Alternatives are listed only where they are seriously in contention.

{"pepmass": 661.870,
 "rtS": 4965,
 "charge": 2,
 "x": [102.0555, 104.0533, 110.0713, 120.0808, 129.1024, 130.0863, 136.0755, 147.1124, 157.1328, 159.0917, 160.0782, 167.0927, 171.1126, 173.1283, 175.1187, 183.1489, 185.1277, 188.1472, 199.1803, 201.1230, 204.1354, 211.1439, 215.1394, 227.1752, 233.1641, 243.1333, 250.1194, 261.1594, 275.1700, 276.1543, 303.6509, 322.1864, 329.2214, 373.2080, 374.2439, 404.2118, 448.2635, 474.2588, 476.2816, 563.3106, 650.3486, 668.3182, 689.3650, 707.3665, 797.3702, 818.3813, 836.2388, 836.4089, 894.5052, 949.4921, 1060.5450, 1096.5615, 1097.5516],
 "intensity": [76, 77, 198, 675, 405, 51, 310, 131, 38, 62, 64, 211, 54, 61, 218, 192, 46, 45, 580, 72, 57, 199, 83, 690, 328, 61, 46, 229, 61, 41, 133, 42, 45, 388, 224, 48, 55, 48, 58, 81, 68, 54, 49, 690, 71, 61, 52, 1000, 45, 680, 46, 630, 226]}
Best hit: LLFLEGSSLTSR
Confidence in the match: 0.99
Runners-up: -
Elemental formula: C59H99N15O19
Bonds covered: 8 of 11
Annotation:
175.1187: y1
476.2816: y4
563.3106: y5
650.3486: y6
707.3665: y7
836.4089: y8
949.4921: y9
1096.5615: y10
227.1752: b2
374.2439: b3
199.1803: a2
173.1283: internal SL-CO
201.1230: internal SL
215.1394: internal LT
233.1641: internal LF-CO
243.1333: internal LE
261.1594: internal LF
102.0555: E immonium
120.0808: F immonium

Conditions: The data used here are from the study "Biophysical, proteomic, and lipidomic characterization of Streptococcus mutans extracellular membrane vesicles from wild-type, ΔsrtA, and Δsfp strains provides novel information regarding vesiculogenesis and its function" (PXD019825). The material is from Streptococcus mutans serotype C. The sample: material: cytoplasmic membrane; medium: Terleckyj defined medium; genotype: srtA deletion. Protein digestion was performed with trypsin. MS/MS acquired on Q Exactive HF.